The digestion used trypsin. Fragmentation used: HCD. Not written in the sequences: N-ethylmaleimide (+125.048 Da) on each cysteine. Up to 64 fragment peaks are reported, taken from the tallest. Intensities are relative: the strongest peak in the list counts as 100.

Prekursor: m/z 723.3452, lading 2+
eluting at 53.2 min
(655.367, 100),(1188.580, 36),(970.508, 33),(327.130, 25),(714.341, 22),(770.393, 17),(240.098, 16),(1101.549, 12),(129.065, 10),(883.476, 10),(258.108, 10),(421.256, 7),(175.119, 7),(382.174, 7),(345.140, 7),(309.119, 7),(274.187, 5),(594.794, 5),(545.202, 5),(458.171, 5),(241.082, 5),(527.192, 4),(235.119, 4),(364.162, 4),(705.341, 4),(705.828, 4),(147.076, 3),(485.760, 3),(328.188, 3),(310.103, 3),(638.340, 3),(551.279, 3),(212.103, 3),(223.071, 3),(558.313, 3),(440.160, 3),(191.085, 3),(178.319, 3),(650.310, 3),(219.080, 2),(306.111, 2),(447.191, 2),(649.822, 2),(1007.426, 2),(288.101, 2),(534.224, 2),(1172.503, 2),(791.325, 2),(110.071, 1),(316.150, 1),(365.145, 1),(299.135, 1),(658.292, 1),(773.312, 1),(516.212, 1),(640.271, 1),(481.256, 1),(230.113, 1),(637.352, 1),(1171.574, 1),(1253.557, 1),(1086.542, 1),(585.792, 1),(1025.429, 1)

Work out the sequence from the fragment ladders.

Precursor: m/z 723.3452; charge: 2+; neutral mass: 1444.676 Da.

y series, C-terminal end first, starting from the mass of water plus a proton (19.018):
y1 175.119: +156.101 = R
y2 274.187: +99.068 = V
y3 421.256: +147.069 = F
y4 558.313: +137.057 = H
y5 655.367: +97.054 = P
y6 770.393: +115.026 = D
y7 883.476: +113.083 = L/I
y8 970.508: +87.032 = S
y9 1101.549: +131.041 = M
y10 1188.580: +87.031 = S
Mass difference, last y ion to MH+: 257.10 = a gap that fits A + W, or E + Q (order open)

The b ions, taken from the N-terminus, build up from a proton (1.007):
b2 258.108: +257.101 = a gap that fits A + W, or E + Q (order open)
b3 345.140: +87.032 = S
b? 791.325: +446.185 = an unresolved gap
b? 1025.429: +234.104 = a gap that fits A + Y, or F + S, or H + P (order open)
b? 1172.503: +147.074 = F
(MH+ - H2O) less the final b ion: 255.17 = a gap that fits R + V (order open)

These singly charged ions give only part of the sequence: <257.101>SMSLDPHFVR. L = Leu or Ile.

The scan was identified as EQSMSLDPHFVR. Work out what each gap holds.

257.101 Da is EQ, whose residues add up to 257.101.
Calculated mass 1444.677 Da; observed 1444.676 Da.

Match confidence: almost certain
Peak labels: imm H at 110.071, y1 at 175.119, int(SM-CO) at 191.085, int(SM) at 219.080, a2 at 230.113, int(PH) at 235.119, b2-H2O at 240.098, b2-NH3 at 241.082, b2 at 258.108, y2 at 274.187, int(SMS-H2O) at 288.101, int(SMS) at 306.111, int(SLD) at 316.150, b3-H2O at 327.130, b3 at 345.140, y3 at 421.256, int(MSLD) at 447.191, b4-H2O at 458.171, int(PHFV) at 481.256, y8 2+ at 485.760, b5-H2O at 545.202, y9 2+ at 551.279, y4 at 558.313, y10-H2O 2+ at 585.792, y10 2+ at 594.794, y5-NH3 at 638.340, y11-H2O 2+ at 649.822, y11-NH3 2+ at 650.310, y5 at 655.367, b6-H2O at 658.292, p-H2O 2+ at 714.341, y6 at 770.393, b7-H2O at 773.312, b7 at 791.325, y7 at 883.476, y8 at 970.508, b9-H2O at 1007.426, b9 at 1025.429, y9 at 1101.549, b10 at 1172.503, y10 at 1188.580, b11-H2O at 1253.557